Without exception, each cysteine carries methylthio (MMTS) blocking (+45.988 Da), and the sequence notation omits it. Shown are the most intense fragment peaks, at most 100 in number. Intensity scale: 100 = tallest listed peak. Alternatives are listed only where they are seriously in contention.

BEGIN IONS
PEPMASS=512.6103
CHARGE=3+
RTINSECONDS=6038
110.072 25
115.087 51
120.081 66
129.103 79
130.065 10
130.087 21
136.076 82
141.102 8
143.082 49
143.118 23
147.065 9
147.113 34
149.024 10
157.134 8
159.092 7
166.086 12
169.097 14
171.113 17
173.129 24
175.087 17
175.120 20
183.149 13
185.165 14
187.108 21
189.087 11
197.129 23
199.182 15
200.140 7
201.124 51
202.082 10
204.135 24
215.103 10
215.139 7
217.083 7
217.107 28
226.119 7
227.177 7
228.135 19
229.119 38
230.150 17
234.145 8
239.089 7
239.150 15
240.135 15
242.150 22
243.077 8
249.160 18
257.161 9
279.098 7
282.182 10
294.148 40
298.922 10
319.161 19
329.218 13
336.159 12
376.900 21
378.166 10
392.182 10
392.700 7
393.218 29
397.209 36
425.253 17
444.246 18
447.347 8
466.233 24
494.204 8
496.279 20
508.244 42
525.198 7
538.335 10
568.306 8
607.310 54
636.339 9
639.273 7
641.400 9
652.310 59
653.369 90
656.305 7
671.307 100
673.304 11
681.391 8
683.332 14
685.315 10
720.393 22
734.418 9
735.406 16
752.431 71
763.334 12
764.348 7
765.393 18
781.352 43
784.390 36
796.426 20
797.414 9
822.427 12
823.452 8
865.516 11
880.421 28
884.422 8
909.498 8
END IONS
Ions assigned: y1-H2O = 129.103, y1-NH3 = 130.087, immonium Y = 136.076, y1 = 147.113, b3-NH3 2+ = 169.097, y2-CH4SO = 230.150, b2-H2O = 239.150, b2-NH3 = 240.135, b2 = 257.161, internal-PAL = 282.182, y2 = 294.148, y3-CH4SO = 329.218, y5 2+ = 336.159, internal-YDV = 378.166, internal-LYD = 392.182, y6 2+ = 392.700, y3 = 393.218, internal-PALD = 397.209, b4 = 425.253, y4-CH4SO = 444.246, internal-PALDV = 496.279, y4 = 508.244, internal-YDVM[Oxidation] = 525.198, b5 = 538.335, y5-CH4SO = 607.310, b6-NH3 = 636.339, b6 = 653.369, y5 = 671.307, y6-CH4SO = 720.393, b7-H2O = 734.418, b7-NH3 = 735.406, b7 = 752.431, y6 = 784.390, b8 = 865.516
Best match: KQPALDVLYDVM[Oxidation]K [confident, 99%]
Error: +1.7 ppm; Share of listed intensity explained: 46%; Bond coverage: 10 of 12; Source protein: Eukaryotic translation initiation factor 3 subunit A (EIF3A, Q14152); Species: Homo sapiens; Observed mass: 1534.809 Da
Probably co-isolated: AAVEWFDGK [z=2] - b2 = 143.082, y2 = 204.135, b3 = 242.150, y3 = 319.161, y4 = 466.233, y5 = 652.310, y6 = 781.352, y7 = 880.421

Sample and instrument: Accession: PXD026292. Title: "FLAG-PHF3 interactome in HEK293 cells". Organism(s): Homo sapiens. The sample: strain: HEK293T; material: cells (anti-FLAG immunoprecipitate); treatment: empty vector control; time: 48 h after transfection; extract: glycine eluate, trypsin digest. Digest: trypsin. Peptides were fragmented with HCD and the spectra were recorded on Q Exactive.